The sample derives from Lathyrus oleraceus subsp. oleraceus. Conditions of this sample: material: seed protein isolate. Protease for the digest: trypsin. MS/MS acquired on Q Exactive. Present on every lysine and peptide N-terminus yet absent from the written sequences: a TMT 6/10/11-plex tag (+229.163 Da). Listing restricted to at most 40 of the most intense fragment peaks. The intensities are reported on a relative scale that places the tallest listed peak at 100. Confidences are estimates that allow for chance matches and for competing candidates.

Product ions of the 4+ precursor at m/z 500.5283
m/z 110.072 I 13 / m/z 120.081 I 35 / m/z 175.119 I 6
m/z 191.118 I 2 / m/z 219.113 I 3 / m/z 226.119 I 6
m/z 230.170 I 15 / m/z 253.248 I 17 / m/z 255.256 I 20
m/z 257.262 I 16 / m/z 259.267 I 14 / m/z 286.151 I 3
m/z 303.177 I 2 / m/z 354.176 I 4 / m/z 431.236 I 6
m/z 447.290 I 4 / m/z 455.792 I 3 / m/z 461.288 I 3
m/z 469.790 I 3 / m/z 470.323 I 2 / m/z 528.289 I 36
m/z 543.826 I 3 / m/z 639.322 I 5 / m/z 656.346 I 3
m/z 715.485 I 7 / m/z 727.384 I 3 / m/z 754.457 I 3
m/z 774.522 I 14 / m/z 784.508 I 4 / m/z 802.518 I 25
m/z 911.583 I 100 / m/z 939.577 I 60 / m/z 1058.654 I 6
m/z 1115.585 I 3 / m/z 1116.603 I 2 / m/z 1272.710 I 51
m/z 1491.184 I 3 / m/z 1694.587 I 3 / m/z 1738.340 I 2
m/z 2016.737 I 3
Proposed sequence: KQSHFADAQPQQR [99%]
Mods: only the fixed ones
Monoisotopic mass: 1998.0801 Da
Precursor error: +2.0 ppm
Intensity explained: 80%
Observed mass: 1998.084 Da
Specificity: one end was not made by the enzyme
Order not fixed by the main ion series: K1-Q2, A6-D7
Fragment annotation: {"imm(H)": 110.072, "imm(F)": 120.081, "y1+": 175.119, "int(FA-CO)": 191.118, "int(FA)": 219.113, "int(QP)": 226.119, "whole tag": 230.170, "y2-NH3+": 286.151, "y2+": 303.177, "int(QPQ)": 354.176, "y3+": 431.236, "b4-H2O++": 461.288, "y4+": 528.289, "b5++": 543.826, "y5-NH3+": 639.322, "y5+": 656.346, "b2+": 715.485, "y6+": 727.384, "a3+": 774.522, "b3-H2O+": 784.508, "b3+": 802.518, "a4+": 911.583, "b4+": 939.577, "b7+": 1272.710}